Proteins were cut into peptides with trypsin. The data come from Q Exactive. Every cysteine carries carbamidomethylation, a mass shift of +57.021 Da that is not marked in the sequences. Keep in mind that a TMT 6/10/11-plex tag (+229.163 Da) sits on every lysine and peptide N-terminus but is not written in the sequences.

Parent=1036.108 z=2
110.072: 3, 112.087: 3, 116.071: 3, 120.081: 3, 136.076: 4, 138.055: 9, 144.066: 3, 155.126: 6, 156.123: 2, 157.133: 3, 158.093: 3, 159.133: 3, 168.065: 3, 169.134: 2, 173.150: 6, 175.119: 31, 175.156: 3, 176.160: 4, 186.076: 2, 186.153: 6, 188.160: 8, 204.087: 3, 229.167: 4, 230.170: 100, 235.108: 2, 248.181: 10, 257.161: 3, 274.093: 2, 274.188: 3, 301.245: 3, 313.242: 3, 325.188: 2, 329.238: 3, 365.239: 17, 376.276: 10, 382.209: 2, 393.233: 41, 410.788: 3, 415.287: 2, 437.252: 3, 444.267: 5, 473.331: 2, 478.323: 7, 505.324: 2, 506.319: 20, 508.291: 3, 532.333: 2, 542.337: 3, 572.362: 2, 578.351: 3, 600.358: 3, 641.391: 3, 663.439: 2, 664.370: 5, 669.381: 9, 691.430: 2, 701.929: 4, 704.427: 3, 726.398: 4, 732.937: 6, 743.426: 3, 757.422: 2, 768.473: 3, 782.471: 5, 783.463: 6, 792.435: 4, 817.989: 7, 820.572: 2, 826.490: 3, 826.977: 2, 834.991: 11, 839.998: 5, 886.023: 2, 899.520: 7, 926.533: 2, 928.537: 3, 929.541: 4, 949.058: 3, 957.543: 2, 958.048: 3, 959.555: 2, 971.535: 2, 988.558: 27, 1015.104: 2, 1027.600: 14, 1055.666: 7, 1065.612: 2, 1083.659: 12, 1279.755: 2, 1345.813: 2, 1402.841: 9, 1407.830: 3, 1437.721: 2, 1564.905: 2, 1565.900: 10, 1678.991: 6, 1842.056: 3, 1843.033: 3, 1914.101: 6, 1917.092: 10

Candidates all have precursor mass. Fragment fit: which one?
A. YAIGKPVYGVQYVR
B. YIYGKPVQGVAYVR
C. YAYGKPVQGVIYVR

B, i.e. YIYGKPVQGVAYVR.

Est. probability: 0.99
Fragment annotation:
112.087  immonium R-NH3
136.076  immonium Y
158.093  y1-NH3
175.119  y1
230.170  intact tag
235.108  internal AY
257.161  y2-NH3
274.188  y2
325.188  internal PVQ
365.239  a1
382.209  internal PVQG
393.233  b1
415.287  internal GK
437.252  y3
478.323  a2
506.319  b2
508.291  y4
578.351  internal YGK
641.391  a3
664.370  y6
669.381  b3
691.430  internal IYGK
701.929  y11(2+)
704.427  b8(2+)
726.398  b4
732.937  b9(2+)
782.471  b10(2+)
783.463  y12(2+)
792.435  y7
817.989  b11(2+)
839.998  y13(2+)
899.520  b12(2+)
949.058  b13(2+)
971.535  y9-NH3
988.558  y9
1027.600  parent-NH3(2+)
1055.666  a5
1083.659  b5
1345.813  y10
1402.841  y11
1407.830  b8
1565.900  y12
1678.991  y13